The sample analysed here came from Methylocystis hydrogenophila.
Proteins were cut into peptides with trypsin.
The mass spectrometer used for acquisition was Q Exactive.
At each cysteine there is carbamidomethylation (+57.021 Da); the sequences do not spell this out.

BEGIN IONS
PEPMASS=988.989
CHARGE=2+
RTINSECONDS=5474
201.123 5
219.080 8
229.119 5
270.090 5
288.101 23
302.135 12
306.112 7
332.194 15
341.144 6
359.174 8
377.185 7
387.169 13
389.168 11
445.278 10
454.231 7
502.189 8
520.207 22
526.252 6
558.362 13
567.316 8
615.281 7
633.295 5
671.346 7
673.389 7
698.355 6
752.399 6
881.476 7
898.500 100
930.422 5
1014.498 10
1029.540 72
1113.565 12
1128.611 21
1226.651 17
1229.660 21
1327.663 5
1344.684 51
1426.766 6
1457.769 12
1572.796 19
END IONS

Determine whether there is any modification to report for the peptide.
None to report.

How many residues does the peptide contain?
A total of 18 residues.

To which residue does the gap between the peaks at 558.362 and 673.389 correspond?
The gap amounts to 115.027; the matching residue is aspartate (D) at residue mass 115.027.

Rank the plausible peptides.
1) MSSVDIDTVMPQDLINAK [almost certain]

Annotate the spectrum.
201.123  y2-NH3
219.080  b2
229.119  int(DI)
288.101  b3-H2O
302.135  int(SVD)
306.112  b3
332.194  y3
341.144  int(PQD)
387.169  b4-H2O
389.168  int(SSVD)
445.278  y4
454.231  int(PQDL)
520.207  b5
558.362  y5
567.316  int(PQDLI)
615.281  b6-H2O
633.295  b6
673.389  y6
881.476  y8-NH3
898.500  y8
930.422  b9-H2O
1029.540  y9
1128.611  y10
1229.660  y11
1327.663  y12-NH3
1344.684  y12
1457.769  y13
1572.796  y14

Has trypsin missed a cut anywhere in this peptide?
No site was missed.

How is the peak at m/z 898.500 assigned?
The peak at m/z 898.500 is the ion y8, which here means the last 8 residues (PQDLINAK), charge 1+.